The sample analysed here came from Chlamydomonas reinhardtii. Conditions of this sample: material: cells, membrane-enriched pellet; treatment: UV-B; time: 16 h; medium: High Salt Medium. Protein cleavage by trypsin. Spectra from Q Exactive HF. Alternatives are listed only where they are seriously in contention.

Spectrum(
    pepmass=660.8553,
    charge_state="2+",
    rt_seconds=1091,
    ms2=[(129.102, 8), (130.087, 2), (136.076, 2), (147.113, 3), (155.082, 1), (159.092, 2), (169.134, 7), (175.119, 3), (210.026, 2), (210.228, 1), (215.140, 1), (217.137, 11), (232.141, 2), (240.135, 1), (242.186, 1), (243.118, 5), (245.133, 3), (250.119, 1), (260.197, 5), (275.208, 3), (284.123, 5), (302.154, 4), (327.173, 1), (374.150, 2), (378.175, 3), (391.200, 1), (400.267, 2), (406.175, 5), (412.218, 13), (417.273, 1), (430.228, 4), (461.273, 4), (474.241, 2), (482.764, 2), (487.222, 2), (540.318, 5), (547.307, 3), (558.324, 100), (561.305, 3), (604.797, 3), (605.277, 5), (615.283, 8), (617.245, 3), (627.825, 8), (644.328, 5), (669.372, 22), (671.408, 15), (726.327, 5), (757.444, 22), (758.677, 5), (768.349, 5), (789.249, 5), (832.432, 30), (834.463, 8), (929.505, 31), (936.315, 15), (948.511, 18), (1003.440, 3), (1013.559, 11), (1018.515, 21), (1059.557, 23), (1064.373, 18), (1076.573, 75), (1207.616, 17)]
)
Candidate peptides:
1) IMGANYIPGEKK: confident
Modifications: none
Molecular formula: C59H97N15O17S
Calculated monoisotopic mass: 1319.6908 Da
Explained intensity: 53%
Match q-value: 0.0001
Protein: Elongation factor Tu, chloroplastic (CHLRE_12g516200v5, A8JHX9)
Position in protein: 413-424
Organism: Chlamydomonas reinhardtii
Precursor neutral mass: 1319.696 Da
Order taken from the database: N5-Y6, G9-E10
Peaks accounted for: 129.10 (y1-H2O+); 130.09 (y1-NH3+); 136.08 (immonium Y); 147.11 (y1+); 155.08 (int PG); 217.14 (a2+); 245.13 (b2+); 275.21 (y2+); 284.12 (int PGE); 302.15 (b3+); 374.15 (int MGAN); 391.20 (int NYI); 406.18 (int GANY); 412.22 (int PGEK); 461.27 (y4+); 540.32 (y5-H2O+); 558.32 (y5+); 671.41 (y6+); 948.51 (y8+); 1059.56 (y10-NH3+); 1076.57 (y10+); 1207.62 (y11+)